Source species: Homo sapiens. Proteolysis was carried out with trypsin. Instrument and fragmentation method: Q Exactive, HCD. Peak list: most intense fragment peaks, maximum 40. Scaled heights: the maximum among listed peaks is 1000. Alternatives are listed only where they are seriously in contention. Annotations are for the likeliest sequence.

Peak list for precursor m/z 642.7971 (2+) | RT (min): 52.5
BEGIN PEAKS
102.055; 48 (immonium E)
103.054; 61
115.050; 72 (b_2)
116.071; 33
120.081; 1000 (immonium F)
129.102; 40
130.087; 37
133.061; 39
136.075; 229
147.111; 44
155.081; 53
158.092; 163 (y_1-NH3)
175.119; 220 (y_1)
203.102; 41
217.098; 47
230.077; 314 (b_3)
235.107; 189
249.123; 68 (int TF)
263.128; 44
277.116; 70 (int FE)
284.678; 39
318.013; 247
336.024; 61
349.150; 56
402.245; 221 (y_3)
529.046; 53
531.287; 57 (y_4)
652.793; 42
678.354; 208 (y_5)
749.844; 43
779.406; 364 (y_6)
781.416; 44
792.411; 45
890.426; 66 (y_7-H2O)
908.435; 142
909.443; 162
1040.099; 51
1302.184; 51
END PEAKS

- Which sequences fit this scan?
  1. GGDFETFENLR, probability 99%

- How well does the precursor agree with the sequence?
  Compared with the calculated m/z (642.7964), the error amounts to +1.1 ppm.

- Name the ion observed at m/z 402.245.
  The peak at m/z 402.245 belongs to y_3, i.e. the last 3 residues (NLR), charge 1+.

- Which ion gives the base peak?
  It is immonium F at m/z 120.081: the immonium ion of phenylalanine.